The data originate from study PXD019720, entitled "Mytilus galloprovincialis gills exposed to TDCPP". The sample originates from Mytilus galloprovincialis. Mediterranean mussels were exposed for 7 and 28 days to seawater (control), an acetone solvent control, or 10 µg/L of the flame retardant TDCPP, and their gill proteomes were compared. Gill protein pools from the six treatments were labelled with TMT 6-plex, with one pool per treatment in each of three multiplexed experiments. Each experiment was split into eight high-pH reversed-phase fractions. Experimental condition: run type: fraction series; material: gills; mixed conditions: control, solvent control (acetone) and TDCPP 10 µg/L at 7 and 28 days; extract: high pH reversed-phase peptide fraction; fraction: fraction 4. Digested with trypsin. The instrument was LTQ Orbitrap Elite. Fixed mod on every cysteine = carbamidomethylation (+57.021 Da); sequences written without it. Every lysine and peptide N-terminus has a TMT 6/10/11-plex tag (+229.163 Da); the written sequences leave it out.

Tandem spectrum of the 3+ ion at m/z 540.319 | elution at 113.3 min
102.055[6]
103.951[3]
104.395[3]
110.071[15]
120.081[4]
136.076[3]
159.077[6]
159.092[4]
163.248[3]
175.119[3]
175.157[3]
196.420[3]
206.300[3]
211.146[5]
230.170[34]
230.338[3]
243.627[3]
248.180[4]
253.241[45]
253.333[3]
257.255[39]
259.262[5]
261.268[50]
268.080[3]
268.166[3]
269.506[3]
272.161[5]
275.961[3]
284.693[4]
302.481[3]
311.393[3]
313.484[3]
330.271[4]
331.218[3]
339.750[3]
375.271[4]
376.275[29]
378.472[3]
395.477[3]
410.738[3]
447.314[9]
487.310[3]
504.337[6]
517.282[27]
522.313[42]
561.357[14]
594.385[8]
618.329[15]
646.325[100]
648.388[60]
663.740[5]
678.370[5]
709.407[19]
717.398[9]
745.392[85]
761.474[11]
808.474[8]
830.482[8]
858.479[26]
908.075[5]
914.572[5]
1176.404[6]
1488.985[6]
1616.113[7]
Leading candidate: TADEVLLSGQK
Est. probability: 99%
Modified residues: only the fixed ones; Molecular formula: C65[13C]8H125N15[15N]2O23; Theoretical neutral mass: 1617.9343 Da; Explained intensity: 53%; Cleavages seen: 9 of 10; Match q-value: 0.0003
Ions assigned:
376.275 y1
504.337 y2
561.357 y3
648.388 y4
761.474 y5
487.310 y7^2
331.218 b1
517.282 b3
646.325 b4
745.392 b5
858.479 b6
618.329 a4
717.398 a5
830.482 a6
102.055 imm E
230.170 tag ion